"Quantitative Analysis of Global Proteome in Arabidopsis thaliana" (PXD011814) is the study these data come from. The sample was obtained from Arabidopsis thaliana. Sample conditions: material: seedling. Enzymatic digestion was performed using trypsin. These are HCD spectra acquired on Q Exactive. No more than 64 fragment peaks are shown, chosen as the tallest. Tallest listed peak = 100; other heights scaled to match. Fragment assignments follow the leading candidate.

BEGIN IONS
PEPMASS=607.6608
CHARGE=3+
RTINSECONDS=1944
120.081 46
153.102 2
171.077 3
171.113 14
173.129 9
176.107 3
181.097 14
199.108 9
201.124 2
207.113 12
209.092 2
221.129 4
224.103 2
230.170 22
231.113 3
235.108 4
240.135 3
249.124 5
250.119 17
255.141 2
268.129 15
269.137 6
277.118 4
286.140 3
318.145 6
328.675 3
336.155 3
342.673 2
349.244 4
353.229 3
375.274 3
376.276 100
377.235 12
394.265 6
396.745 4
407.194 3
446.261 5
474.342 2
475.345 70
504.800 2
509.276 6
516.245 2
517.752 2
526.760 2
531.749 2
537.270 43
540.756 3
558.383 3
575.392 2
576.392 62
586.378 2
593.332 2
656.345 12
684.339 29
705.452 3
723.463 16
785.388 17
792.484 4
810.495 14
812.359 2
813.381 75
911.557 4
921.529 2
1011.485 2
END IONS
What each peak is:
mz,ion
376.276,y1
475.345,y2
576.392,y3
723.463,y4
810.495,y5
504.800,y7^2
377.235,b1
537.270,b2
684.339,b3
813.381,b4
1011.485,b6
558.383,y3-18
705.452,y4-18
353.229,y4-18^2
792.484,y5-18
396.745,y5-18^2
349.244,a1
509.276,a2
656.345,a3
785.388,a4
171.113,PT-28 internal
173.129,TV-28 internal
181.097,PT-18 internal
199.108,PT internal
201.124,TV internal
207.113,SF-28 internal
221.129,FT-28 internal
231.113,FT-18 internal
235.108,SF internal
249.124,FT internal
268.129,PTS-18 internal
277.118,FE internal
286.140,PTS internal
318.145,TSF-18 internal
336.155,TSF internal
120.081,immonium F
230.170,intact tag
Candidate sequences:
* (tmt)-FC(cam)FEPTSFTVK(tmt) 99%
Modifications: a TMT 6/10/11-plex tag on the N-terminus, carbamidomethylation on C2 and a TMT 6/10/11-plex tag on K11
Elemental formula: C80[13C]8H131N15[15N]2O22S
Theoretical neutral mass: 1819.9584 Da
Intensity explained: 88%
Bond coverage: 9 of 10
Measured neutral mass: 1819.961 Da
Order taken from the database: P5-T6